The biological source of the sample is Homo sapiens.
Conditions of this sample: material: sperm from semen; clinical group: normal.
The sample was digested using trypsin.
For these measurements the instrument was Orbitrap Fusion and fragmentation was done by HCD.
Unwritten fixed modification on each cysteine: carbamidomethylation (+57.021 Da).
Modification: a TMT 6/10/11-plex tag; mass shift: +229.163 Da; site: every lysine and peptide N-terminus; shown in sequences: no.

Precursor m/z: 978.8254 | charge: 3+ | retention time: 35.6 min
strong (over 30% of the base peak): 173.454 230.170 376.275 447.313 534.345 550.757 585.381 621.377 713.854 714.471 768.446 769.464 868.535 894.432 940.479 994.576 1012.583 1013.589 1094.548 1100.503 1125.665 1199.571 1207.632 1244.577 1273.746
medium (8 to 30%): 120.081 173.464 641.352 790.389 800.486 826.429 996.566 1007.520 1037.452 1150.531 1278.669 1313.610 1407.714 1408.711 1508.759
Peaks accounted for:
- 120.081: Imm-F
- 230.170: cleaved tag
- 641.352: b3+
- 826.429: b5+
- 894.432: y7+
- 940.479: b6+
- 1007.520: y8+
- 1094.548: y9+
- 1100.503: b7+
- 1199.571: b8+
- 1207.632: y10+
- 1278.669: y11+
- 1313.610: b9+
- 1407.714: y12+
- 1408.711: y12+ isotope
- 1508.759: y13+
Rank 1: YFTQGNCVNLTEALSLYEEQLGR
Confidence: 99%
PTMs: only the fixed ones | Precursor error: +3.8 ppm | Intensity explained: 34% | Source protein: Spermine synthase (SMS, P52788) | Position in protein: 312-334 | Observed mass: 2933.454 Da